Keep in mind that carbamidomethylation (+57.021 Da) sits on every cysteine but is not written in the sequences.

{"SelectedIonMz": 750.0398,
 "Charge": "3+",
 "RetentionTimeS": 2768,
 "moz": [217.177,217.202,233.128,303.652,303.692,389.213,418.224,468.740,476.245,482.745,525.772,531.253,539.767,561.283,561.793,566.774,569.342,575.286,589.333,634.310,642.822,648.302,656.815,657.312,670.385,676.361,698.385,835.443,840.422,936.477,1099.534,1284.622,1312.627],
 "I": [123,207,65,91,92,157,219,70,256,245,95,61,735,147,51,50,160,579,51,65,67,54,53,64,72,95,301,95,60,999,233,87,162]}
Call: RLGLEEHENAYPYSLSGGQK [99%]
Modifications: none
Formula: C98H150N28O33
Theoretical neutral mass: 2247.0920 Da
Precursor mass error: +2.5 ppm
Intensity explained: 83%
Backbone bonds with an ion: 11 of 19
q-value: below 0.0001
Protein match: Amino acid ABC transporter ATP-binding protein (IGS65_002405, A0AAX1K3Q5)
Taxon: Streptococcus mutans
Measured neutral mass: 2247.098 Da
Residues whose order the peaks leave open: R1-E5, P12-Y13, G17-K20
Assigned peaks: 389.213 -> y4, 418.224 -> b7(2+), 468.740 -> y9(2+), 476.245 -> y5, 482.745 -> b8(2+), 531.253 -> b9-NH3(2+), 539.767 -> b9(2+), 566.774 -> b10-NH3(2+), 569.342 -> b5, 575.286 -> b10(2+), 589.333 -> y6, 642.822 -> y12(2+), 648.302 -> b11-NH3(2+), 656.815 -> b11(2+), 657.312 -> b11(2+) 13C, 670.385 -> a6, 676.361 -> y7, 698.385 -> b6, 835.443 -> b7, 936.477 -> y9, 1099.534 -> y10, 1284.622 -> y12, 1312.627 -> b11

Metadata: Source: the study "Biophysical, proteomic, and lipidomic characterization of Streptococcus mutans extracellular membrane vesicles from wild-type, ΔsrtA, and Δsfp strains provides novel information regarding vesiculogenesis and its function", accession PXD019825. The sample comes from Streptococcus mutans serotype C. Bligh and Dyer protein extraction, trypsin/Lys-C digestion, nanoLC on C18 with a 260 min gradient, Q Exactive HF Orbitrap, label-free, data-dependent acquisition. Protein digestion was performed with trypsin. Mass spectrometer used: Q Exactive HF.